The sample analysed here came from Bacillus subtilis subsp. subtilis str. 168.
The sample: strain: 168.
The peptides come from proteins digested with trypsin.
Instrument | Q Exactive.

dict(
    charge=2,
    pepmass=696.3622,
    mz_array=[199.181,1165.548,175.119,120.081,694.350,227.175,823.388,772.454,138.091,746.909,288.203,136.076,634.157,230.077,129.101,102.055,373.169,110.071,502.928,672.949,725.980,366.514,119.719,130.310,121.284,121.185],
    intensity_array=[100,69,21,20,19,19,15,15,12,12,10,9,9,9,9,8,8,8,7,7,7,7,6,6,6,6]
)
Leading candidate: LINDLENYELR
Confidence: 99%
Also possible: n/a
Chemical formula: C61H98N16O21
Calculated monoisotopic mass: 1390.7092 Da
Precursor mass error: +0.4 ppm
Share of listed intensity explained: 66%
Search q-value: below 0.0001
From protein: Probable NADH-dependent butanol dehydrogenase 1 (yugJ, O05239)
Taxon: Bacillus subtilis
Neutral mass: 1390.710 Da
Order taken from the database: N3-L5, N7-E9
Peaks accounted for: [(175.119, "y1"), (288.203, "y2"), (694.350, "y5"), (823.388, "y6"), (1165.548, "y9"), (227.175, "b2"), (199.181, "a2"), (230.077, "internal ND"), (102.055, "immonium E"), (136.076, "immonium Y")]